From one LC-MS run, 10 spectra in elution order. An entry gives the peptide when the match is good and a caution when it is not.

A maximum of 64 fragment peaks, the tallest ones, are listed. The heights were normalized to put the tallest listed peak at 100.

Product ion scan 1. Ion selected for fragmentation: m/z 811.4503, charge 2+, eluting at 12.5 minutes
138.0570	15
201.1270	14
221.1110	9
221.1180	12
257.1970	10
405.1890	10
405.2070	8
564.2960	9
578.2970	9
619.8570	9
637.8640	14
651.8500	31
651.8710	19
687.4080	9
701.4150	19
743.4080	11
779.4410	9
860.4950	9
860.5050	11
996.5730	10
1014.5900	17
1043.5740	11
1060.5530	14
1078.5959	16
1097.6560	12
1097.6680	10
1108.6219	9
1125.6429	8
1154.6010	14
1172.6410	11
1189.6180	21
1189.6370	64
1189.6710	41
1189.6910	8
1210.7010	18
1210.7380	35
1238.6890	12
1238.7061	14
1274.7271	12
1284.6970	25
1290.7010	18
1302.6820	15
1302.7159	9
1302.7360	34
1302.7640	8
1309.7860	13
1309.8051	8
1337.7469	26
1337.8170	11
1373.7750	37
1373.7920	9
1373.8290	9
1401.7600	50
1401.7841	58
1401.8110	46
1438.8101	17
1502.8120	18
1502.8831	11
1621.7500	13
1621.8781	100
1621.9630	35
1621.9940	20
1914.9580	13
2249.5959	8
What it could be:
#1 KTTIRLM[Oxidation]NSQLVTT (fairly confident, 90%)
Monoisotopic mass: 1620.8869 Da
Precursor mass error: -0.5 ppm
Backbone bonds with an ion: 5 of 13
From protein: Beta-galactoside alpha-2,6-sialyltransferase 1 (ST6GAL1, P15907)
Residues: 226-239
Organism: Homo sapiens
Residues the ladder does not order: K1-M7, N8-Q10
Fragment ions:
221.11 y2+
860.51 b7+
1189.64 b10+
1302.72 b11+
651.87 b11++
1401.78 b12+
1502.81 b13+
1043.57 b9-H2O+
1284.70 b11-H2O+
743.41 b13-NH3++
1274.73 a11+
1373.79 a12+

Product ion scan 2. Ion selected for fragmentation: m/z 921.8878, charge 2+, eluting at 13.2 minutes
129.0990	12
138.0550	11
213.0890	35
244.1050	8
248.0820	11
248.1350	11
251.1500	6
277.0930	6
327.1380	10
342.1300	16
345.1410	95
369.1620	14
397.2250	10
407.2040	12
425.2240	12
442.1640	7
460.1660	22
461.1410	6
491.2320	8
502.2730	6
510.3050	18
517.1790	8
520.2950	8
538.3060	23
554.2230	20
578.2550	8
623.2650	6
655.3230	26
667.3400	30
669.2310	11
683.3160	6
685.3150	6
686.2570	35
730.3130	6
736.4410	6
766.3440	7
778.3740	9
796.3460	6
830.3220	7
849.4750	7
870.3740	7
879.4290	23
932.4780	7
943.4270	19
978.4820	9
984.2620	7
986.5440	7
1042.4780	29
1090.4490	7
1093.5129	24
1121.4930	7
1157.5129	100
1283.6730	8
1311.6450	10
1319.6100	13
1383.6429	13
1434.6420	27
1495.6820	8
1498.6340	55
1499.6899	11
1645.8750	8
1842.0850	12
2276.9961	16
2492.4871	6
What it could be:
#1 LSSHLEEM[Oxidation]VDPEDPDN (fairly confident, 90%)
Monoisotopic mass: 1841.7625 Da
Precursor mass error: -0.8 ppm
Backbone bonds with an ion: 7 of 15
From protein: Interferon alpha/beta receptor 2 (IFNAR2, P48551)
Residues: 449-464
Organism: Homo sapiens
Residues the ladder does not order: L1-L5, E7-M8, P11-E12, P14-N16
Fragment ions:
345.14 y3+
460.17 y4+
686.26 y6+
538.31 b5+
667.34 b6+
943.43 b8+
1042.48 b9+
1157.51 b10+
1498.63 b13+
442.16 y4-H2O+
669.23 y6-NH3+
407.20 b4-H2O+
520.30 b5-H2O+
778.37 b7-H2O+
978.48 b9-CH4SO+
1093.51 b10-CH4SO+
1319.61 b12-CH4SO+
1434.64 b13-CH4SO+
510.31 a5+
251.15 int. HL
342.13 int. DPE

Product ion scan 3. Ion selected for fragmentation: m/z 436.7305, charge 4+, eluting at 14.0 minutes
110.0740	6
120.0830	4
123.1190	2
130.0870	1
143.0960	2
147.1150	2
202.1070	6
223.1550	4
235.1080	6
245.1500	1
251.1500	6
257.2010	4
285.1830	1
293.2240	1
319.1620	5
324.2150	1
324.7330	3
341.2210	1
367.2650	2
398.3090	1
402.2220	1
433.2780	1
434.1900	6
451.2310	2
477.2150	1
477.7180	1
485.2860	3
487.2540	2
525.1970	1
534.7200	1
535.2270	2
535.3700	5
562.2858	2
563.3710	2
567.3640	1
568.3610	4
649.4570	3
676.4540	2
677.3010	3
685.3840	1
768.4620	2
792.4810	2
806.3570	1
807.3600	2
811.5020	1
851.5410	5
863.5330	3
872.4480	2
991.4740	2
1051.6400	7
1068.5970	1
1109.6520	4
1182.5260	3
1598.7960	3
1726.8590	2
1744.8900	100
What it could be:
#1 HLKALLDFEDKDGDK (confident, 99%)
Monoisotopic mass: 1742.8839 Da
Precursor mass error: +5.1 ppm
Backbone bonds with an ion: 9 of 14
From protein: Major vault protein (MVP, Q14764)
Residues: 122-136
Organism: Homo sapiens
Residues the ladder does not order: H1-L2, K3-L5, E9-D10, G13-D14
Fragment ions:
147.12 y1+
319.16 y3+
434.19 y4+
562.29 y5+
806.36 y7+
477.22 y8++
251.15 b2+
563.37 b5+
676.45 b6+
130.09 y1-NH3+
223.16 a2+
535.37 a5+
872.45 precursor++
110.07 immonium H
120.08 immonium F

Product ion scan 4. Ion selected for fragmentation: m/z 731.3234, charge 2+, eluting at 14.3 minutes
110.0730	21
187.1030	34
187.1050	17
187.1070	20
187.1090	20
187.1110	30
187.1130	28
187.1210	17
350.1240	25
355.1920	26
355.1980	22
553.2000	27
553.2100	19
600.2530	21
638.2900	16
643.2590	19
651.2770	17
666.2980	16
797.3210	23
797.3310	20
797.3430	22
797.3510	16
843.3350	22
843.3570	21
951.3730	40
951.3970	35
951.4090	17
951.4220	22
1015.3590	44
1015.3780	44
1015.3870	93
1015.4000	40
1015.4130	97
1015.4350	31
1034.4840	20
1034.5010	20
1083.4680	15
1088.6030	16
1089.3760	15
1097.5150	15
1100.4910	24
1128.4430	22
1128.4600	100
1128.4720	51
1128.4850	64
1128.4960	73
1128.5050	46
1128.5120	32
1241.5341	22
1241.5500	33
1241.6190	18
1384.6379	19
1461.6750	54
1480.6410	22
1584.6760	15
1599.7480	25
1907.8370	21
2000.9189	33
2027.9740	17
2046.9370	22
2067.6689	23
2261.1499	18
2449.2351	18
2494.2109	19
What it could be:
#1 AMM[Oxidation]IHDQGDLIDS (leaning, 75%)
#2 AM[Oxidation]MIHDQGDLIDS (doubtful, 10%)
The site of the modification is ambiguous.
From protein: Syntaxin-12 (STX12, Q86Y82)
Residues: 206-218
Organism: Homo sapiens
Fragment ions, taking the likeliest candidate:
350.12 b3+
600.25 b5+
843.36 b7+
1015.40 b9+
1128.49 b10+
1241.55 b11+
951.40 b9-CH4SO+
1100.49 a10+
110.07 immonium H

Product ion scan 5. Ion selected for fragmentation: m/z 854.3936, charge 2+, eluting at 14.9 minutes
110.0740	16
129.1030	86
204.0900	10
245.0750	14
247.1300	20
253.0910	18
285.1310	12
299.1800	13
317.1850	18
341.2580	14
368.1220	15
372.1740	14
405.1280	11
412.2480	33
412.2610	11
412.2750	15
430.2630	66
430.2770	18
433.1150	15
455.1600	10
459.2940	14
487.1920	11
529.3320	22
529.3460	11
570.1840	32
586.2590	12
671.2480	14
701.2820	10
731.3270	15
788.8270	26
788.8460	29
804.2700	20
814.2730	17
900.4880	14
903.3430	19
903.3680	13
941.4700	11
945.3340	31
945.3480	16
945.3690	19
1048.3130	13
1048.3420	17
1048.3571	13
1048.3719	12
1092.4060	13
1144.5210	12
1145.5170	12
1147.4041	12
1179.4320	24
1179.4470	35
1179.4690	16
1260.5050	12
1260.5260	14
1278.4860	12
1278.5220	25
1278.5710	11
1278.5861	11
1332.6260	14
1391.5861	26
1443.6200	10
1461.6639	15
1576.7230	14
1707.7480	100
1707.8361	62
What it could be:
#1 STKLVSFHDDSDEDL (confident, 99%)
Monoisotopic mass: 1706.7635 Da
Precursor mass error: +5.3 ppm
Backbone bonds with an ion: 9 of 14
From protein: Cation-independent mannose-6-phosphate receptor (IGF2R, P11717)
Residues: 2474-2488
Organism: Homo sapiens
Residues the ladder does not order: S1-K3, D9-D12
Fragment ions:
247.13 y2+
945.35 y8+
1092.41 y9+
1179.45 y10+
1278.52 y11+
1391.59 y12+
317.19 b3+
430.26 b4+
529.33 b5+
900.49 b8+
1332.63 b12+
1461.66 b13+
731.33 b13++
788.85 b14++
1260.51 y11-H2O+
412.26 b4-H2O+
1443.62 b13-H2O+
341.26 int. KLV
368.12 int. HDD
487.19 int. SFHD
110.07 immonium H

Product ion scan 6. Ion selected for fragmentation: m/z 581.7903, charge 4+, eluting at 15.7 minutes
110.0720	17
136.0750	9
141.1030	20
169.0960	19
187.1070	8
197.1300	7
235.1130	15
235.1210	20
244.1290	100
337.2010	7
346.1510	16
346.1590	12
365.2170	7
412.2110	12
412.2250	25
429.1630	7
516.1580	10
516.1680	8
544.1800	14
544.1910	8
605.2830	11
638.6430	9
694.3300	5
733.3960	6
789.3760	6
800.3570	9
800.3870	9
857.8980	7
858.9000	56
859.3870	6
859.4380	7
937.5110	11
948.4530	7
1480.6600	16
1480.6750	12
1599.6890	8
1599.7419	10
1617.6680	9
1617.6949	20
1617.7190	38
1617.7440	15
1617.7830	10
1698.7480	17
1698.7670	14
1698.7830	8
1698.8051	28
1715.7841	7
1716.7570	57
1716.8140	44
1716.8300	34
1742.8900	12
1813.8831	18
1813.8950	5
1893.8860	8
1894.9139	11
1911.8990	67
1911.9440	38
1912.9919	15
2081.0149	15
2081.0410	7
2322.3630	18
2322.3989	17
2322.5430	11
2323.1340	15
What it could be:
#1 HPEGQLKFHPDTDDVPVPAPAG (fairly confident, 90%)
Monoisotopic mass: 2323.1233 Da
Precursor mass error: +3.8 ppm
Backbone bonds with an ion: 7 of 21
From protein: Nucleobindin-1 (NUCB1, Q02818)
Residues: 415-436
Organism: Homo sapiens
Residues the ladder does not order: H1-P2, E3-T12, P18-A19, P20-G22
Fragment ions:
244.13 y3+
412.23 y5+
235.12 b2+
694.33 b12++
1617.72 b14+
1716.81 b15+
858.90 b15++
1813.88 b16+
605.28 b16+++
2081.01 b19+
346.15 b3-H2O+
1599.74 b14-H2O+
800.36 b14-H2O++
1698.78 b15-H2O+
1894.91 b17-H2O+
948.45 b17-NH3++
365.22 int. PVPA
429.16 int. PDTD
544.19 int. PDTDD
110.07 immonium H

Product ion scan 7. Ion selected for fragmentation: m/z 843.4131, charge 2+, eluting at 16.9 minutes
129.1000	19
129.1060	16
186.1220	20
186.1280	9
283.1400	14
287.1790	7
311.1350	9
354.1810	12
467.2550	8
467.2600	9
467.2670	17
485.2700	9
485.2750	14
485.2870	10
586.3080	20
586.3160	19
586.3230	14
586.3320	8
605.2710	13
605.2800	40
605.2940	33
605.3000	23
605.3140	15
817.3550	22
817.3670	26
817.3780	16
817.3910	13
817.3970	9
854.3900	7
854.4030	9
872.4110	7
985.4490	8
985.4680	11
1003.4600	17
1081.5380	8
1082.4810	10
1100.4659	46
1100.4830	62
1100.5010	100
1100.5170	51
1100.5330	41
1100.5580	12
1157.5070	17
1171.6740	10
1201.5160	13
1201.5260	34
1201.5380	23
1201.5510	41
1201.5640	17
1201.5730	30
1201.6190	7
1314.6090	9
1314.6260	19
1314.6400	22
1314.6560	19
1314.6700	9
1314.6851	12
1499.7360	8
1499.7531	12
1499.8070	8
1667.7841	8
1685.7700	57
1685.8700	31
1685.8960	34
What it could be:
#1 ADGKITPWPDSRDLD (confident, 99%)
Monoisotopic mass: 1684.8057 Da
Precursor mass error: +3.5 ppm
Backbone bonds with an ion: 7 of 14
From protein: Cannabinoid receptor 2 (CNR2, P34972)
Residues: 342-356
Organism: Homo sapiens
Residues the ladder does not order: A1-D2, G3-K4, P9-D10, S11-D15
Fragment ions:
605.29 y5+
817.37 y7+
1003.46 y8+
1100.50 y9+
1201.55 y10+
1314.63 y11+
1499.75 y13+
485.27 b5+
586.32 b6+
1081.54 b10+
985.45 y8-H2O+
1082.48 y9-H2O+
354.18 b4-H2O+
467.26 b5-H2O+

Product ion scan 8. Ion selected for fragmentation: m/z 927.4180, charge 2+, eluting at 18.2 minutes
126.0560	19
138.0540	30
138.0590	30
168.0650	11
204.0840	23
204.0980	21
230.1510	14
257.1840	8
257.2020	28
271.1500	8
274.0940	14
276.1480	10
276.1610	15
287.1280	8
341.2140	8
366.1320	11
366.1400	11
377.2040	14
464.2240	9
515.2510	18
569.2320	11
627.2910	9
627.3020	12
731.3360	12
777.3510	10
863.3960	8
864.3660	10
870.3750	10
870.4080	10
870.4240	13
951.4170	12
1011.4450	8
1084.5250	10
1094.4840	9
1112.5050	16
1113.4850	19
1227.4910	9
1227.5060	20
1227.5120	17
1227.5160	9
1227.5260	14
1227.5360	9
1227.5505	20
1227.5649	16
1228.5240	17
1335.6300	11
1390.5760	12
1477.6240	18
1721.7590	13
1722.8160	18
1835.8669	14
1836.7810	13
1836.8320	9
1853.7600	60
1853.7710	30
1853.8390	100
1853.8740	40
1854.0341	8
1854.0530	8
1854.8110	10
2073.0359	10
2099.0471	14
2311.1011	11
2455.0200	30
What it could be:
#1 DQRTEFSFTDYSTKE (fairly confident, 90%)
Monoisotopic mass: 1852.8115 Da
Precursor mass error: +5.3 ppm
Backbone bonds with an ion: 6 of 14
From protein: Cochlin (COCH, O43405)
Residues: 414-428
Organism: Homo sapiens
Residues the ladder does not order: D1-F6, S7-F8, T13-E15
Fragment ions:
377.20 y3+
627.30 y5+
777.35 b6+
1011.45 b8+
1112.51 b9+
1227.53 b10+
1390.58 b11+
1477.62 b12+
1721.76 y14-NH3+
1094.48 b9-H2O+

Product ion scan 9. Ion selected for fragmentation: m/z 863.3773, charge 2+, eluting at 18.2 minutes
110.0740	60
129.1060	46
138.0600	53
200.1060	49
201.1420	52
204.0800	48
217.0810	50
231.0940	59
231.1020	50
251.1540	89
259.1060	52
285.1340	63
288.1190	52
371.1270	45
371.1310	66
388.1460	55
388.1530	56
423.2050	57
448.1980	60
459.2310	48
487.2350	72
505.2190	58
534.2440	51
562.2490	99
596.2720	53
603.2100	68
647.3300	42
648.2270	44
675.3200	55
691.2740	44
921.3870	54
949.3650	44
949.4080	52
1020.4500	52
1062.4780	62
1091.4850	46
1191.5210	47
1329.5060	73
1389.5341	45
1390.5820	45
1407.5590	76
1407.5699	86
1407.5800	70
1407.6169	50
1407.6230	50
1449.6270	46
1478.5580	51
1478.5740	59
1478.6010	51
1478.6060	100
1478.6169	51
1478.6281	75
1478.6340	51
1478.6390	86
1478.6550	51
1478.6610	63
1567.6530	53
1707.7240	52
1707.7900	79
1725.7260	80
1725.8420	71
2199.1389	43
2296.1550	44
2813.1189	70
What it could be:
#1 SGNEGGYFHIETDAQT (fairly confident, 90%)
Monoisotopic mass: 1724.7278 Da
Precursor mass error: +7.1 ppm
Backbone bonds with an ion: 7 of 15
From protein: Desmoglein-2 (DSG2, Q14126)
Residues: 314-329
Organism: Homo sapiens
Residues the ladder does not order: S1-N3, G5-H9, T12-D13, Q15-T16
Fragment ions:
259.11 b3+
388.15 b4+
949.37 b9+
1062.48 b10+
1191.52 b11+
1407.58 b13+
1478.62 b14+
231.09 y2-NH3+
1449.63 y13-H2O+
371.13 b4-NH3+
648.23 b7-NH3+
1390.58 b13-NH3+
921.39 a9+
1725.73 precursor+
110.07 immonium H

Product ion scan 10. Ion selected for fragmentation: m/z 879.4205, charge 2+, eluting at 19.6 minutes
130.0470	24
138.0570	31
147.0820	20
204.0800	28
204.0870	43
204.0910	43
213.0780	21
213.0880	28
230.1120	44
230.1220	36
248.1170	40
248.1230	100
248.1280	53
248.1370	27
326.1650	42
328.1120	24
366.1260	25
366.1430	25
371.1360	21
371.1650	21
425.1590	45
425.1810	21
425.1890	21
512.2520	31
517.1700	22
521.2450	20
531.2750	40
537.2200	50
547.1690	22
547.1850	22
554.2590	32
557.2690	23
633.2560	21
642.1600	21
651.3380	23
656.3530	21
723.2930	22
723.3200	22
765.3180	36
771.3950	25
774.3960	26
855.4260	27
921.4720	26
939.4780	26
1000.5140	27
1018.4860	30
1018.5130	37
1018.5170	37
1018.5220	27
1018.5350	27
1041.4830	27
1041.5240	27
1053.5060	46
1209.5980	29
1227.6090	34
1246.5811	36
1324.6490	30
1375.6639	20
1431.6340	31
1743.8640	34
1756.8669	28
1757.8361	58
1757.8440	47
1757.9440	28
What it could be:
#1 ADPDLNNPFKDPSVTQ (fairly confident, 90%)
Monoisotopic mass: 1756.8268 Da
Precursor mass error: -0.2 ppm
Backbone bonds with an ion: 5 of 15
From protein: Secretory carrier-associated membrane protein 1 (SCAMP1, O15126)
Residues: 10-25
Organism: Homo sapiens
Residues the ladder does not order: A1-N7, K10-D11, P12-V14, T15-Q16
Fragment ions:
248.12 y2+
531.28 y5+
774.40 y7+
921.47 y8+
1018.52 y9+
230.11 y2-H2O+
1000.51 y9-H2O+
723.29 b7-NH3+
1757.84 precursor+

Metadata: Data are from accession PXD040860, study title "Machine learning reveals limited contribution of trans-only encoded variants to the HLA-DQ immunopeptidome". Source organism: Homo sapiens. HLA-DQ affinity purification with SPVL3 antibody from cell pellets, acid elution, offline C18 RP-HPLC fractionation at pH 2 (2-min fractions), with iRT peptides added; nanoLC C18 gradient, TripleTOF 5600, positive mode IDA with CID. Recorded for this sample: run type: fraction series; strain: IHW09084; material: HLA-homozygous B lymphoblastoid cells; medium: RPMI with 15% fetal bovine serum and sodium pyruvate; extract: HLA-DQ-bound peptides (SPVL3 antibody affinity eluate); fraction: RP-HPLC fraction 20. Protease treatment was omitted before the peptides were measured. Source instrument: TripleTOF 5600.